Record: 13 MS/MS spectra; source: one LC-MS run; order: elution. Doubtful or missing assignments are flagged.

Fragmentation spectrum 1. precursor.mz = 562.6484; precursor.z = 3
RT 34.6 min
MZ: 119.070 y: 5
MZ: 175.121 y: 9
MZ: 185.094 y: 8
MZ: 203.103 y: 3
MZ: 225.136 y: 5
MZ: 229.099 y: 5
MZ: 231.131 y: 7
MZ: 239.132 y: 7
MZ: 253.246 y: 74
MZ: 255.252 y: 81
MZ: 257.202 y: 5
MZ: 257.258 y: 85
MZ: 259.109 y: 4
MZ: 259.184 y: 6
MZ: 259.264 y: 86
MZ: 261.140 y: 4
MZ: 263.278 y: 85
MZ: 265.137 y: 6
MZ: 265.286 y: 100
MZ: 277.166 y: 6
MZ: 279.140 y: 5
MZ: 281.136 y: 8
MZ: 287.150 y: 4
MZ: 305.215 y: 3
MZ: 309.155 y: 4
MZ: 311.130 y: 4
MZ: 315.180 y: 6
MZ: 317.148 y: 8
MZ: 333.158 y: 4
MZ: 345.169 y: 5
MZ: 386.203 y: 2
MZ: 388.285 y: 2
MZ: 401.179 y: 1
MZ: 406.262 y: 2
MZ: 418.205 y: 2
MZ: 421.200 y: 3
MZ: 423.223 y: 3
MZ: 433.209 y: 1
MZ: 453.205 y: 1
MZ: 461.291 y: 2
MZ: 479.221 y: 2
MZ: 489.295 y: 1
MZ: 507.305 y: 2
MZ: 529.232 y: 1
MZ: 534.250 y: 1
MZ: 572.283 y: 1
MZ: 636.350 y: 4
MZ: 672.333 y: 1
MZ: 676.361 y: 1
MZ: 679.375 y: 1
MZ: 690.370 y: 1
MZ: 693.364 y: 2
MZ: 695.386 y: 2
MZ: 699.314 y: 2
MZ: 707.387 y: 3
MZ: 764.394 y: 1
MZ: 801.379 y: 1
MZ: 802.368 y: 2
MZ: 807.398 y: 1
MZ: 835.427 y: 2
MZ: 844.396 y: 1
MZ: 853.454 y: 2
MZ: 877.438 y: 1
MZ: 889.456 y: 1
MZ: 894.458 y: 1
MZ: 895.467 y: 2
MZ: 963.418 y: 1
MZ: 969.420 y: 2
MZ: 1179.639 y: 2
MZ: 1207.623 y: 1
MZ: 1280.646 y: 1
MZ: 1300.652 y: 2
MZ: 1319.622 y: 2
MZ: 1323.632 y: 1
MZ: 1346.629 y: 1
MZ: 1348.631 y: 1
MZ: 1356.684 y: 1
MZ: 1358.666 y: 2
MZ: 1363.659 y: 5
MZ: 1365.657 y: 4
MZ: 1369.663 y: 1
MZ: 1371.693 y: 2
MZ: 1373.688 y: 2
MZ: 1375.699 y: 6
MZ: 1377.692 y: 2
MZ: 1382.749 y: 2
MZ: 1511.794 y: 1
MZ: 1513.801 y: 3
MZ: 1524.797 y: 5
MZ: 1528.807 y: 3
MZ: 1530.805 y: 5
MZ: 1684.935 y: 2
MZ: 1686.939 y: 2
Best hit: [TMTpro]-TTEAEK[TMTpro]NER
Est. probability: 90%
Not ruled out: none
Assigned peaks:
175.121	y1
305.215	tag ion
401.179	y3-NH3
406.262	b1
418.205	y3
489.295	b2-H2O
507.305	b2
636.350	b3
707.387	b4
1179.639	y7
1511.794	b8

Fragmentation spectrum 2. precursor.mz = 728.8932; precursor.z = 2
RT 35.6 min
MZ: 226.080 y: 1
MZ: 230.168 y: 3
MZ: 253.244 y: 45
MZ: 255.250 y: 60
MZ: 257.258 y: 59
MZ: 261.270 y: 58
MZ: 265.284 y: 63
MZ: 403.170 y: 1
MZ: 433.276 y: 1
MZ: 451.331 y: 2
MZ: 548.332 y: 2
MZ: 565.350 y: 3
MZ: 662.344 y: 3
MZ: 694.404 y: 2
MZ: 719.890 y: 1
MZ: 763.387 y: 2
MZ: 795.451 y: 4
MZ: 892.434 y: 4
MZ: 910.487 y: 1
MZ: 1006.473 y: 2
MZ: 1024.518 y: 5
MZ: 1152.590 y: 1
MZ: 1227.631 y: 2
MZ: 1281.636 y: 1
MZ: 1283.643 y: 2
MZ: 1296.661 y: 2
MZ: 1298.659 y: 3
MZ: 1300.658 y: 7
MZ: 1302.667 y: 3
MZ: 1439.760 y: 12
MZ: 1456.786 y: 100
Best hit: [TMTpro]-QNDTENK[TMTpro]
Est. probability: 90%
Not ruled out: none
Assigned peaks:
433.276	b1
548.332	y2-NH3
662.344	b3
694.404	y3
719.890	prec-H2O++
763.387	b4
795.451	y4
892.434	b5
910.487	y5
1006.473	b6
1024.518	y6
1456.786	prec

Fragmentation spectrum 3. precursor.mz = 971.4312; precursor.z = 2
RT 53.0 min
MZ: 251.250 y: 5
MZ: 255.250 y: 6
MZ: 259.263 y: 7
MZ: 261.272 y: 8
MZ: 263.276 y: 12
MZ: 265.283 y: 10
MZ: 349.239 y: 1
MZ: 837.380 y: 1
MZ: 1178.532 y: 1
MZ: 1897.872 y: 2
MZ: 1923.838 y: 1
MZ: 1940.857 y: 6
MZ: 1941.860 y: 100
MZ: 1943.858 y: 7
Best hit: [TMTpro]-C[Carbamidomethyl]DADAPEDQC[Carbamidomethyl]TVTR
Est. probability: 60%
Not ruled out: none
Assigned peaks:
837.380	b5
1941.860	prec

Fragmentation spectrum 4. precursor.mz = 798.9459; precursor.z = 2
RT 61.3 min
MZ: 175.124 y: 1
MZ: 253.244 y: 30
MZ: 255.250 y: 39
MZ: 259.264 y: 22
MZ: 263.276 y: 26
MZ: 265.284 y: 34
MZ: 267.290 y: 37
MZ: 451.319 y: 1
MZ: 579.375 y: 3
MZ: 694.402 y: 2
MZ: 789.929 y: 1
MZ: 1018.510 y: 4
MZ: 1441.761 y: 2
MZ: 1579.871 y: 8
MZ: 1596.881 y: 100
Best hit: [TMTpro]-GQENGLDGAK[TMTpro]
Est. probability: 90%
Not ruled out: none
Assigned peaks:
451.319	y1
579.375	y3
694.402	y4
789.929	prec-H2O++
1018.510	b7
1596.881	prec

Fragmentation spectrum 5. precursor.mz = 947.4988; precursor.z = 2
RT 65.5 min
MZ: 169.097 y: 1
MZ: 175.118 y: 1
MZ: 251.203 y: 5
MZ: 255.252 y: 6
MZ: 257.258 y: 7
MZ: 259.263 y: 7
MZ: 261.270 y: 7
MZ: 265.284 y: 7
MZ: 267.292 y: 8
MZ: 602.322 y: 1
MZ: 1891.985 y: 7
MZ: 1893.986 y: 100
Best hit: [TMTpro]-TTEASAGEQLPAATSR
Est. probability: 60%
Not ruled out: none
Assigned peaks:
175.118	y1
602.322	y6
1893.986	prec

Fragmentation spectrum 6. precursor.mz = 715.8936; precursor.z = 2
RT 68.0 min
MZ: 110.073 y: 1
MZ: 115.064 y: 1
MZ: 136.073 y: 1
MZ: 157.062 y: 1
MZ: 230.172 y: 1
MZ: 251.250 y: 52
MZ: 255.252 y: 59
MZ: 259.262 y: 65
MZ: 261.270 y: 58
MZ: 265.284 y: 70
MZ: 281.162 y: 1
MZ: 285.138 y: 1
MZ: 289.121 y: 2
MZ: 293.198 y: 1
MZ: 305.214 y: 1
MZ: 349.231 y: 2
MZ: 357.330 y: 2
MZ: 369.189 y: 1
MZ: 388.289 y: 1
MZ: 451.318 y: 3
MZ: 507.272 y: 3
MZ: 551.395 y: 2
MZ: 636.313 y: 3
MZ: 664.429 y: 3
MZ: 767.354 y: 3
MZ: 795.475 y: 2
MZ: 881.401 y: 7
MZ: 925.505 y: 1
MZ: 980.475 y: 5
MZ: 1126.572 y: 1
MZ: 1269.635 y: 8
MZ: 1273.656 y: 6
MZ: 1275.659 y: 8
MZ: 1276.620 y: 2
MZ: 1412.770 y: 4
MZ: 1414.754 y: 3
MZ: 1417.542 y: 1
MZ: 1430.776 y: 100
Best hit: [TMTpro]-SDEMNVK[TMTpro]
Est. probability: 90%
Not ruled out: none
Assigned peaks:
305.214	tag ion
451.318	y1
507.272	b2
636.313	b3
664.429	y3
767.354	b4
795.475	y4
881.401	b5
980.475	b6
1430.776	prec

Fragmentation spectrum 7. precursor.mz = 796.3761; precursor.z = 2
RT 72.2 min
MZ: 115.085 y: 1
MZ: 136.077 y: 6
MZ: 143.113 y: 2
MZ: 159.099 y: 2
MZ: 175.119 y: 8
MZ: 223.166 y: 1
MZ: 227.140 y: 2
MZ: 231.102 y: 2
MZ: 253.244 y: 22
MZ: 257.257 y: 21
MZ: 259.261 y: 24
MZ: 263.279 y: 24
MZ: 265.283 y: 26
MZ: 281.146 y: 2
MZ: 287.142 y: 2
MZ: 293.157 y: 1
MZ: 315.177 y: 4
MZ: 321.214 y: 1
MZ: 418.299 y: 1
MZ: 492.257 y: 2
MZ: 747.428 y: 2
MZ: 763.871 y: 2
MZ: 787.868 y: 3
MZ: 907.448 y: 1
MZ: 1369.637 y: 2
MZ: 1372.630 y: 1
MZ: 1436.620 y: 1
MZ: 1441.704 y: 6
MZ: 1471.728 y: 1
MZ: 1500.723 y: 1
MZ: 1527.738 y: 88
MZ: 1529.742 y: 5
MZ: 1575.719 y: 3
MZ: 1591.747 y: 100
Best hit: [TMTpro]-IEEAC[Carbamidomethyl]EM[Oxidation]YAR
Est. probability: 90%
Not ruled out: none
Assigned peaks:
136.077	Imm-Y
175.119	y1
418.299	b1
492.257	y4-CH4SO
747.428	b4
787.868	prec-NH3++
907.448	b5
1591.747	prec

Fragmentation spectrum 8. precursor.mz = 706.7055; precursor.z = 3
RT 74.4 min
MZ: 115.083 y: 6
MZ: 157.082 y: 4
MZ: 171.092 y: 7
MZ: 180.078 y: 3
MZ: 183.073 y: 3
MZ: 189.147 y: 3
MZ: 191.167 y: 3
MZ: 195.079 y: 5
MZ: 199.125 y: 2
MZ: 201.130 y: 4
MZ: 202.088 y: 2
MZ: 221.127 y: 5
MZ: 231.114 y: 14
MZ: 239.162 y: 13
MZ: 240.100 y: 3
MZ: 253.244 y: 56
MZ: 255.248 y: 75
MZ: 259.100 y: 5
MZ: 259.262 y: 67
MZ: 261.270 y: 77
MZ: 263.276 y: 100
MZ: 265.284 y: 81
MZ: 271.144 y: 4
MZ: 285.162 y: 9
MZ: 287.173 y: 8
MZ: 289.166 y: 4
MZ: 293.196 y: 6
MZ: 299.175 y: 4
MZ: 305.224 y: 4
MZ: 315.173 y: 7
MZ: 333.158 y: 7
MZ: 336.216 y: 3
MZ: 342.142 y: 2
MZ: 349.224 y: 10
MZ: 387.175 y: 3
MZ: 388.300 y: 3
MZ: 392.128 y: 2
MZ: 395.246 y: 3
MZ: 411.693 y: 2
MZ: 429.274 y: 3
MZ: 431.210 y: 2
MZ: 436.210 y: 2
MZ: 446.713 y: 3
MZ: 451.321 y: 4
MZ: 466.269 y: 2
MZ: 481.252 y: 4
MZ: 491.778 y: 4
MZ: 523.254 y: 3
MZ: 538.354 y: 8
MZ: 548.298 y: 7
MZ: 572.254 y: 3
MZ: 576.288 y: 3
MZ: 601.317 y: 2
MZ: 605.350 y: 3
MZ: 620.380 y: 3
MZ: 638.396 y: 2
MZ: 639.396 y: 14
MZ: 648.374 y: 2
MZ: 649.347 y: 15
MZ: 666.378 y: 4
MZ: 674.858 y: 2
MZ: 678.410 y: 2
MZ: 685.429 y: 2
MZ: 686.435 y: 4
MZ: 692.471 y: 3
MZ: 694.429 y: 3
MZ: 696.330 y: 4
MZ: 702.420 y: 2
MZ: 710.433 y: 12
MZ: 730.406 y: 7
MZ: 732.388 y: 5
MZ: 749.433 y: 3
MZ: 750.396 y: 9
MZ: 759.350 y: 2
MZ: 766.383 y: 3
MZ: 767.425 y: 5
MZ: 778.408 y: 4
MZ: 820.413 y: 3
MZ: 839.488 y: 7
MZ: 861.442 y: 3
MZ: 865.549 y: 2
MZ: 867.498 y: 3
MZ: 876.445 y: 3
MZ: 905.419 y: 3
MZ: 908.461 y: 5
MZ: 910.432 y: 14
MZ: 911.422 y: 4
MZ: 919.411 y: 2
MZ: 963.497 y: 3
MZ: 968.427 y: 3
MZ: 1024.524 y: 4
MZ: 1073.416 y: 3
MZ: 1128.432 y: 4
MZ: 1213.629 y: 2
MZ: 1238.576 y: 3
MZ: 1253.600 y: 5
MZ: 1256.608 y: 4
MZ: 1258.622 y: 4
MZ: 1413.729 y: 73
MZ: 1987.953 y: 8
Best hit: [TMTpro]-QDTTC[Carbamidomethyl]IQQEATSK[TMTpro]
Est. probability: 90%
Not ruled out: none
Assigned peaks:
451.321	y1
538.354	y2
548.298	b2
639.396	y3
649.347	b3
710.433	y4
732.388	b4-H2O
750.396	b4
839.488	y5
910.432	b5

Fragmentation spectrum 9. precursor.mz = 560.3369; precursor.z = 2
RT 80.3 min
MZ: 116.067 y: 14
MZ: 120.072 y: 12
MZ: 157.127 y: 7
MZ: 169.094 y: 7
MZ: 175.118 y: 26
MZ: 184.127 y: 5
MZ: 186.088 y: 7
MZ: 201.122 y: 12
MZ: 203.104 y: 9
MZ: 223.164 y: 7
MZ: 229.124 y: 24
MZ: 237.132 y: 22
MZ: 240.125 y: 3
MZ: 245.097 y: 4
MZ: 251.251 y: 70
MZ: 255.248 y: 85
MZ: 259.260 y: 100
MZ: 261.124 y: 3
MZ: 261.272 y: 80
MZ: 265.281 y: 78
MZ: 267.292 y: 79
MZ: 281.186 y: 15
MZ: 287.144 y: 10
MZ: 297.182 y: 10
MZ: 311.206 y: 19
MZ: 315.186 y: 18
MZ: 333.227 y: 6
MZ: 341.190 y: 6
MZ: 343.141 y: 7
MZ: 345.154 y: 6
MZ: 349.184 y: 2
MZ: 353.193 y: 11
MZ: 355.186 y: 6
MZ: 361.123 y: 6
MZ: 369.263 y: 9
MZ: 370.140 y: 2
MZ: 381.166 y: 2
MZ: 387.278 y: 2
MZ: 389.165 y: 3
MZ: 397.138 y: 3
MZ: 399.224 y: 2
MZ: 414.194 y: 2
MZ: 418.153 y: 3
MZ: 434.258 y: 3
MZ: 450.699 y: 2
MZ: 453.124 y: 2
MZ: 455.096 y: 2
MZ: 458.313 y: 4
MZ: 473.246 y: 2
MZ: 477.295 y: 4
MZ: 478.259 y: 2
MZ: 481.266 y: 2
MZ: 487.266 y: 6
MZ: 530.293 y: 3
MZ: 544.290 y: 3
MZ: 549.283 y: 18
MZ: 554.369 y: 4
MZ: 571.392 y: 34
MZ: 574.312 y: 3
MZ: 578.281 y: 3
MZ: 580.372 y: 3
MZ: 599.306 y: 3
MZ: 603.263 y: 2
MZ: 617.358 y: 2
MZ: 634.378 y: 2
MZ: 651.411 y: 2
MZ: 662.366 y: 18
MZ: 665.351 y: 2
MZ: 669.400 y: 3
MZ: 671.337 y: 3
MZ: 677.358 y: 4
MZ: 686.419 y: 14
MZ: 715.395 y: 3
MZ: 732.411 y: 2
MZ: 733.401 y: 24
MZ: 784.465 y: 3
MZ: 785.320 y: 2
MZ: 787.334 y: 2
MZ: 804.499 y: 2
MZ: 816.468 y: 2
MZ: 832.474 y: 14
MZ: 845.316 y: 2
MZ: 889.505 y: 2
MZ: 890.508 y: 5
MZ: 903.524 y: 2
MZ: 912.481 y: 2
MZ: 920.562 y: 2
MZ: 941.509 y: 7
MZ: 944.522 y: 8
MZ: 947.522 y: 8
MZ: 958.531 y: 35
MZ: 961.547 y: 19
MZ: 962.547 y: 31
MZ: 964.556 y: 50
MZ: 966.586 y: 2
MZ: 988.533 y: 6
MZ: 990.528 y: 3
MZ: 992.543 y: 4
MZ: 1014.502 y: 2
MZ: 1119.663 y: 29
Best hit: [TMTpro]-EDIAVIR
Est. probability: 90%
Not ruled out: none
Assigned peaks:
175.118	y1
369.263	y3-H2O
387.278	y3
434.258	b1
458.313	y4
549.283	b2
554.369	y5-NH3
571.392	y5
634.378	a3
662.366	b3
669.400	y6-NH3
686.419	y6
715.395	b4-H2O
733.401	b4
832.474	b5
1119.663	prec

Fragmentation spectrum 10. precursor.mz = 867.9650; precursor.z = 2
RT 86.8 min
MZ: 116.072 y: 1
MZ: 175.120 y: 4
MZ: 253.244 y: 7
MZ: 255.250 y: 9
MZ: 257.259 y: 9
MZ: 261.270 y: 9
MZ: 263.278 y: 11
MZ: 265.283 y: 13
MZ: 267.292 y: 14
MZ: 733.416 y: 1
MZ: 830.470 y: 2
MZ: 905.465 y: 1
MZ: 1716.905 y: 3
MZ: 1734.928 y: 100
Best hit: [TMTpro]-NQSVGDTNVDLIR
Est. probability: 90%
Not ruled out: none
Assigned peaks:
175.120	y1
733.416	b4
830.470	y7
905.465	b6
1734.928	prec

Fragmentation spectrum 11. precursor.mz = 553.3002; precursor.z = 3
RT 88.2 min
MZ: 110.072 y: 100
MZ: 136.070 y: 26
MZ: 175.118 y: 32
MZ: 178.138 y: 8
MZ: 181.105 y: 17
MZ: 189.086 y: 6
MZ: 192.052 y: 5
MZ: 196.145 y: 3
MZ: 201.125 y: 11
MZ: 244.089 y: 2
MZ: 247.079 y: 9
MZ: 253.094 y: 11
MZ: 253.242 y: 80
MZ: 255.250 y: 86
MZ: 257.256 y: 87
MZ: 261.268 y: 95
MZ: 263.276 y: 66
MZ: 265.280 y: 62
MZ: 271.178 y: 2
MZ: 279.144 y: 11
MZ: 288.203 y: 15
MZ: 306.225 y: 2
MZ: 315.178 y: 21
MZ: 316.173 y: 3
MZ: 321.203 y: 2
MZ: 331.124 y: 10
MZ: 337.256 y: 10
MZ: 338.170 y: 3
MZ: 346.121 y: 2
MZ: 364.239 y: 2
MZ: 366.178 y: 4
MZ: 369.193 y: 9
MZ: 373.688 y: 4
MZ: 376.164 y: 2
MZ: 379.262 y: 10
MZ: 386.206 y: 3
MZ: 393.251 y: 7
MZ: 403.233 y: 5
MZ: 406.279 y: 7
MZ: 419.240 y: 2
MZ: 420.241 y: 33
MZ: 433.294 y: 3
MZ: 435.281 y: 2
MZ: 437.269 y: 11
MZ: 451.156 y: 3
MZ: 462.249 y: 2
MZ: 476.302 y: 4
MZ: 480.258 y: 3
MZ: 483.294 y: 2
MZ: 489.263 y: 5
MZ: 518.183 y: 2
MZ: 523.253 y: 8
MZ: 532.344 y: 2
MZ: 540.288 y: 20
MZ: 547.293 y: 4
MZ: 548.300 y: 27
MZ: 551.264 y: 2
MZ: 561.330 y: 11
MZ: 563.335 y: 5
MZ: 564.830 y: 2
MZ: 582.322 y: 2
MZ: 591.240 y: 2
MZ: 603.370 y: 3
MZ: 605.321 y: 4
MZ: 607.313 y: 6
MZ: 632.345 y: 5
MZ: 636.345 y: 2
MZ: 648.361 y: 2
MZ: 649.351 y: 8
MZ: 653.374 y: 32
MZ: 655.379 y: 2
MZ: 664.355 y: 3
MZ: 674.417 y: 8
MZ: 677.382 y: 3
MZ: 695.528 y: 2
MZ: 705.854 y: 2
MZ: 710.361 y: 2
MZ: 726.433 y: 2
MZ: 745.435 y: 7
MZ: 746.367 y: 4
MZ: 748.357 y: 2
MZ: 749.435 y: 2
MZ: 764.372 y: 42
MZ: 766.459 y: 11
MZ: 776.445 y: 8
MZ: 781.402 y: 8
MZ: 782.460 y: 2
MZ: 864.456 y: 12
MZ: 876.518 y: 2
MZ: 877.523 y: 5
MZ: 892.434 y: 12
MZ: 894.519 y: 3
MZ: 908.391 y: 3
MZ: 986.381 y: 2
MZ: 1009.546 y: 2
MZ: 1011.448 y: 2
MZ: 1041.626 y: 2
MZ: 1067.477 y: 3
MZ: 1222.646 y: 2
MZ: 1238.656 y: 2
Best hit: [TMTpro]-DQTDQILHDIR
Est. probability: 99%
Not ruled out: none
Assigned peaks:
110.072	Imm-H
175.118	y1
271.178	y2-NH3
288.203	y2
366.178	LHD internal
386.206	y3-NH3
403.233	y3
420.241	b1
540.288	y4
547.293	prec-H2O+++
548.300	b2
636.345	y5-NH3
649.351	b3
653.374	y5
746.367	b4-H2O
749.435	y6-NH3
764.372	b4
766.459	y6
876.518	y7-H2O
892.434	b5
894.519	y7
1009.546	y8
1238.656	y10

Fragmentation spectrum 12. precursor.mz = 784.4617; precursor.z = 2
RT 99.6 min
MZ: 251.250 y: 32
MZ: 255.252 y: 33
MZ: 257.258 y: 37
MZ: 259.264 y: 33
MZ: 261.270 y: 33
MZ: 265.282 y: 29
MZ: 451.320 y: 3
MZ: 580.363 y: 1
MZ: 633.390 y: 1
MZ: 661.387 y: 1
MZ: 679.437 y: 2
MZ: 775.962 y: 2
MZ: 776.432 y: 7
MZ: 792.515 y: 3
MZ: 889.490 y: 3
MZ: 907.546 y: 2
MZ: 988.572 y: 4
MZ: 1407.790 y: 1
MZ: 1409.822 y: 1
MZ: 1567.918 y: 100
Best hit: [TMTpro]-ENLDLVEK[TMTpro]
Est. probability: 80%
Not ruled out: [TMTpro]-EVQDIVEK[TMTpro] 5%
Assigned peaks for the first candidate:
451.320	y1
580.363	y2
633.390	a3
661.387	b3
679.437	y3
775.962	prec-NH3++
792.515	y4
889.490	b5
907.546	y5
988.572	b6
1567.918	prec

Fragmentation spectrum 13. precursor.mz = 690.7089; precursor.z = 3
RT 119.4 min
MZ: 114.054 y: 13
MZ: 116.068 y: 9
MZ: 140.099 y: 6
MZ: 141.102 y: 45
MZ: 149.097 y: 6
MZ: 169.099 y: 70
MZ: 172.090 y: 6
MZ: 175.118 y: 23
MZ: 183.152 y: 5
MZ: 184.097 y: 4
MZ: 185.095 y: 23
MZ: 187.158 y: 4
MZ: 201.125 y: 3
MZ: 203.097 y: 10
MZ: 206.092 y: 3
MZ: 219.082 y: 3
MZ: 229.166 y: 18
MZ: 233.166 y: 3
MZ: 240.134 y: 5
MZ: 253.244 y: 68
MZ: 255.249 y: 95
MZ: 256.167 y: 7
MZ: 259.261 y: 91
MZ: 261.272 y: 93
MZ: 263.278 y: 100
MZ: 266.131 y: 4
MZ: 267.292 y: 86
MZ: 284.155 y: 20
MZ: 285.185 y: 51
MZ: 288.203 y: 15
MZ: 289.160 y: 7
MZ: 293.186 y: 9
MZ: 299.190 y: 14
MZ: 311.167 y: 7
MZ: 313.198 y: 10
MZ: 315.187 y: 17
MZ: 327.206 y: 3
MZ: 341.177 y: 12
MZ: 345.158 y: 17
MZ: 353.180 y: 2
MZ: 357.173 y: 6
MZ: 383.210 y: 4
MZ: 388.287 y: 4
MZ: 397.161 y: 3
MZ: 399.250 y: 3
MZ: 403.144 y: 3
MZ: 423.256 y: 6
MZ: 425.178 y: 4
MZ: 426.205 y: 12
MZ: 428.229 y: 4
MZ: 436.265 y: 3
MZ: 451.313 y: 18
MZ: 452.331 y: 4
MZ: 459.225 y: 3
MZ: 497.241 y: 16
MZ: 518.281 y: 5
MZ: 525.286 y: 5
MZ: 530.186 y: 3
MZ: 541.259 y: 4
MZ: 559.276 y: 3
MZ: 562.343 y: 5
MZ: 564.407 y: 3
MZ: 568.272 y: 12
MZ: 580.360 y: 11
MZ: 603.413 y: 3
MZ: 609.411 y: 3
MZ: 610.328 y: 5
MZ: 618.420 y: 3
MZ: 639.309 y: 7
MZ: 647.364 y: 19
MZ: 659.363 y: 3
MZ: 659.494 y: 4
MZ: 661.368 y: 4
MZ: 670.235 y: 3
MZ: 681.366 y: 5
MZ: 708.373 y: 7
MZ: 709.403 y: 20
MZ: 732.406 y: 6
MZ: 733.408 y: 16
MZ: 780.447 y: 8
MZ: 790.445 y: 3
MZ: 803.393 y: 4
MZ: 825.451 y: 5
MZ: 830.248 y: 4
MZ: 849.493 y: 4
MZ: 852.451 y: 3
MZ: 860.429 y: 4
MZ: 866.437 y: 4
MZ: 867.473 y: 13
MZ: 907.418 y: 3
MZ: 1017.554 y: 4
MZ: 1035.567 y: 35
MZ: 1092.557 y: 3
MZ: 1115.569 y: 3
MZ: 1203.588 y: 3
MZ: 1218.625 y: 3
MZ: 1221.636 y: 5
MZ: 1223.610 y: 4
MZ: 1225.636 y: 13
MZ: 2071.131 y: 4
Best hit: [Acetyl]-AAVAADPAAAAIPASAEEK[TMTpro]
Est. probability: 90%
Not ruled out: none
Assigned peaks:
114.054	b1
185.095	b2
256.167	a3
284.155	b3
451.313	y1
518.281	y7++
541.259	b6
562.343	y2-H2O
580.360	y2
709.403	y3
780.447	y4
867.473	y5
1017.554	b12-H2O
1035.567	b12

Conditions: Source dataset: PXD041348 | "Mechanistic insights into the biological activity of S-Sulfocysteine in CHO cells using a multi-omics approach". The material is from Cricetulus griseus. Sample details: run type: fraction series; strain: CHO-K1 GS; material: cells; extract: tryptic peptides, high pH reversed-phase fraction; fraction: fraction 1. Peptides were produced with trypsin as the protease. Tandem mass spectra were obtained on timsTOF Pro.